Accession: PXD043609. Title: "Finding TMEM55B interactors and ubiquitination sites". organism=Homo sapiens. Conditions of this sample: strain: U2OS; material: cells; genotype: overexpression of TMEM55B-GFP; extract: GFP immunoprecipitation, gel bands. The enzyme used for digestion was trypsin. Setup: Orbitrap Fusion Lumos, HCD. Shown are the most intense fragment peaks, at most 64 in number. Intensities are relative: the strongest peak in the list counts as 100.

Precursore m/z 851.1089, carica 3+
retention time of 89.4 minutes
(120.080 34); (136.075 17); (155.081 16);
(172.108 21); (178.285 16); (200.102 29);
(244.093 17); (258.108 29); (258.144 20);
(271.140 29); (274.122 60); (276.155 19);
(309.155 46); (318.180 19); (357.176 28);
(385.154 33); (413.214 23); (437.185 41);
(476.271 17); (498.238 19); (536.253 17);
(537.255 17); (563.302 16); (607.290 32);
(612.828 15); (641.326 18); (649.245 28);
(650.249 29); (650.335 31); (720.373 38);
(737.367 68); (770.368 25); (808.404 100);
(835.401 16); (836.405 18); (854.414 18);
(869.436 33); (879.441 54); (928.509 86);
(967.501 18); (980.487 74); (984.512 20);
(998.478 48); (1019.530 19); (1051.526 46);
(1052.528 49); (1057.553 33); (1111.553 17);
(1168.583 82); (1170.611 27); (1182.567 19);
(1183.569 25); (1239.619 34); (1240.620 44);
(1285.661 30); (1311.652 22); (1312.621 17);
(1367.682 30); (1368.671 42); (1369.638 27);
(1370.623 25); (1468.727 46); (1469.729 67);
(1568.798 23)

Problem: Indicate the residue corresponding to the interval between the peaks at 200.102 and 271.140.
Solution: The peaks are 71.038 apart, matching alanine (A) with residue mass 71.037.

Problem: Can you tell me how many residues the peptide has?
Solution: Peptide length = 24 residues.

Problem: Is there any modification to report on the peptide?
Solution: No reportable modification.

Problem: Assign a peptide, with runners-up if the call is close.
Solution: QAAMILNELVTGAAGLEVEDLHEK
Confidence in the match: 99%

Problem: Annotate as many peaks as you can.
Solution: a(2) = 172.108, b(2) = 200.102, y(2)-H2O = 258.144, b(3) = 271.140, int(AAM) = 274.122, y(2) = 276.155, int(LNE) = 357.176, b(4)-NH3 = 385.154, y(3) = 413.214, b(5)-NH3 = 498.238, y(5) = 641.326, y(6) = 770.368, b(8)-NH3 = 854.414, y(7) = 869.436, b(9) = 984.512, y(8) = 998.478, y(9) = 1111.553, y(10) = 1168.583, y(11) = 1239.619, y(11) M+1 = 1240.620, y(13) = 1367.682, y(14) = 1468.727, y(14) M+1 = 1469.729

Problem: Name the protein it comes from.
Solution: TELO2-interacting protein 1 homolog (TTI1, O43156), residues 521 to 544.

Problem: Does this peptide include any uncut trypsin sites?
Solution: Zero missed sites.